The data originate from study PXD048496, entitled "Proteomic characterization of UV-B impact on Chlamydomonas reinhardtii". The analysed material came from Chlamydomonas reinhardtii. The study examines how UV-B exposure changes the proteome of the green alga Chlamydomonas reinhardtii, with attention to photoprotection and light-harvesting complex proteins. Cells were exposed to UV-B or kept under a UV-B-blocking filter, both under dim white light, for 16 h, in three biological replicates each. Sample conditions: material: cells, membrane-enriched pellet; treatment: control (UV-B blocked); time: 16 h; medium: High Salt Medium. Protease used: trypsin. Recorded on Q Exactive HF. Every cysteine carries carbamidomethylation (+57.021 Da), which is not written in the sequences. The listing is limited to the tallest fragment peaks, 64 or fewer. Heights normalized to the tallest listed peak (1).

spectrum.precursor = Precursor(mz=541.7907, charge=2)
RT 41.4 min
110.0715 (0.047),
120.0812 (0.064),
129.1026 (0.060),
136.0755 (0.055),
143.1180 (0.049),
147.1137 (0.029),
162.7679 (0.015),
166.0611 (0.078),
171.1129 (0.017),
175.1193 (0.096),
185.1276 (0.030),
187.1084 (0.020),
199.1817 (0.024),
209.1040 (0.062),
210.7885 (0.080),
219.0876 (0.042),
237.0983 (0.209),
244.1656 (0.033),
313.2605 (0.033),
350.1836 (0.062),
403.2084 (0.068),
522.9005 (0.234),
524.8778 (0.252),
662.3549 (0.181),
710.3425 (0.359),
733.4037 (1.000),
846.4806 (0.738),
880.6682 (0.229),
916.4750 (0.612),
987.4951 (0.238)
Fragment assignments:
Imm-H: 110.0715
b1: 166.0611
y1: 175.1193
internal-AL: 185.1276
a2: 209.1040
b2-H2O: 219.0876
b2: 237.0983
b3: 350.1836
b4-H2O: 403.2084
y5: 662.3549
y6: 733.4037
y7: 846.4806
Hits:
1. [Formyl]-HALAITSWR 85%
PTMs: formylation on the N-terminus
Monoisotopic mass: 1081.5669 Da
Precursor error: -0.0 ppm
Matched intensity: 52%
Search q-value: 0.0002
Source protein: PsbP C-terminal domain-containing protein (CHLRE_07g328200v5, A8IHH9)
Residues: 241-249
Observed mass: 1081.567 Da
Stretches of unproven order: I5-W8